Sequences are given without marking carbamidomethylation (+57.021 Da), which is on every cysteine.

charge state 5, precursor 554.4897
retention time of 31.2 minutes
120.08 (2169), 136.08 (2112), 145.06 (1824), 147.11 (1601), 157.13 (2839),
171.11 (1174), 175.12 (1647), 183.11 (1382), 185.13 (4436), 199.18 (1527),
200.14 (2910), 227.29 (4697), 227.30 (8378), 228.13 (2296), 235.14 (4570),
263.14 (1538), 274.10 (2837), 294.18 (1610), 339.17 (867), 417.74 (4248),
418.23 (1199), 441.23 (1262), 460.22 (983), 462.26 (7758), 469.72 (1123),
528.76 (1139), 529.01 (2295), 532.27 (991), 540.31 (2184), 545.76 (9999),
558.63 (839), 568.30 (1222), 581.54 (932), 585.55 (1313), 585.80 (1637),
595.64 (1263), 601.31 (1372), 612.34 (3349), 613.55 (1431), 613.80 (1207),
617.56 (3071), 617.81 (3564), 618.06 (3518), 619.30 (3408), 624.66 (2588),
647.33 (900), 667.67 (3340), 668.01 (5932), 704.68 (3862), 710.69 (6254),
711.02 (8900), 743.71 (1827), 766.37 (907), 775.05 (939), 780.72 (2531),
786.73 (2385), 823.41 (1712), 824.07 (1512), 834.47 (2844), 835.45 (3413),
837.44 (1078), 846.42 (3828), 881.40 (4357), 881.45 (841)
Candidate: LAVQQVEEAQQLREHQEALHQQR
Certainty: fairly high
Could also be: none
PTMs: none; Formula: C116H190N40O39; Theoretical neutral mass: 2767.4114 Da; Mass error: +0.3 ppm; Bond coverage: 7 of 22
Peak identities: 157.13 -> a(2) | 175.12 -> y(1) | 185.13 -> b(2) | 540.31 -> b(5) | 568.30 -> y(4) | 624.66 -> y(15)+++ | 667.67 -> y(16)+++ | 668.01 -> y(16)+++ isotope | 710.69 -> y(17)+++ | 711.02 -> y(17)+++ isotope | 743.71 -> y(18)+++

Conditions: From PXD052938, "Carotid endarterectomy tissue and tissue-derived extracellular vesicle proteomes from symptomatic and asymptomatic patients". Taxonomy: Homo sapiens. Protein cleavage by trypsin. Instrument = Orbitrap Exploris 480; fragmentation = HCD.